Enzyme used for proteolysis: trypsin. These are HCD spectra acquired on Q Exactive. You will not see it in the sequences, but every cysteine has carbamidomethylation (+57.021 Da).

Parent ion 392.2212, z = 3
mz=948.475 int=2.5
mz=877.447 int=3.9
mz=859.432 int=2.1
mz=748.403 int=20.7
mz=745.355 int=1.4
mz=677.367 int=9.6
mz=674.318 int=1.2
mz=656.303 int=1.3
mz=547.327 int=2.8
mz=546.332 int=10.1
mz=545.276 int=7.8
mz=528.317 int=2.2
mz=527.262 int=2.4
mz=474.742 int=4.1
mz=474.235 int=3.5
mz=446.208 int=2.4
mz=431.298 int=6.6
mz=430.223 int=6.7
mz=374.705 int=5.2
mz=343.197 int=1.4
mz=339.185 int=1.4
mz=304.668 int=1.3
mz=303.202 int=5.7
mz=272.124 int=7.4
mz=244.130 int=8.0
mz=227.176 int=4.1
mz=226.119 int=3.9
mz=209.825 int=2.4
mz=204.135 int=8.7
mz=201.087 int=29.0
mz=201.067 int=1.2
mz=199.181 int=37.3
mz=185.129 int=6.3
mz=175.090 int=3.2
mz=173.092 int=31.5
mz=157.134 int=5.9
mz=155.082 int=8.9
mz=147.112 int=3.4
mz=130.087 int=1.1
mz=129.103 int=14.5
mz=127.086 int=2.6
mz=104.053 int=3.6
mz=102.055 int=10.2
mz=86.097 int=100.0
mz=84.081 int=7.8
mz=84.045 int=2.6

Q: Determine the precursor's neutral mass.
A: 1173.642 Da = 3 × (m/z − 1.00728).

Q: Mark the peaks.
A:
* 84.05 = imm(E-H2O)
* 84.08 = imm(K-NH3)
* 86.10 = imm(L/I)
* 102.06 = imm(E)
* 104.05 = imm(M)
* 129.10 = y1-H2O
* 130.09 = y1-NH3
* 147.11 = y1
* 157.13 = internal IA-CO
* 173.09 = internal AE-CO
* 185.13 = internal IA
* 199.18 = a2
* 201.09 = internal AE
* 204.14 = y2
* 227.18 = b2
* 244.13 = internal DK
* 272.12 = internal AEA
* 303.20 = y3
* 339.19 = y6(2+)
* 343.20 = internal DKV
* 374.71 = y7(2+)
* 430.22 = y8-H2O(2+)
* 431.30 = y4
* 446.21 = internal AMDK
* 474.24 = internal MDKV
* 474.74 = y9(2+)
* 528.32 = y5-H2O
* 546.33 = y5
* 677.37 = y6
* 748.40 = y7
* 859.43 = y8-H2O
* 877.45 = y8
* 948.48 = y9

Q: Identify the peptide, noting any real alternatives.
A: LIAEAMDKVGK
Probability: 99%
Other possibilities: none

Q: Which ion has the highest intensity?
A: mz=86.097; ion=imm(L/I); description=the immonium ion of leucine or isoleucine

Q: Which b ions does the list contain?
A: b2.

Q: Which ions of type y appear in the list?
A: y1, y2, y3, y4, y5, y6, y7, y8 and y9.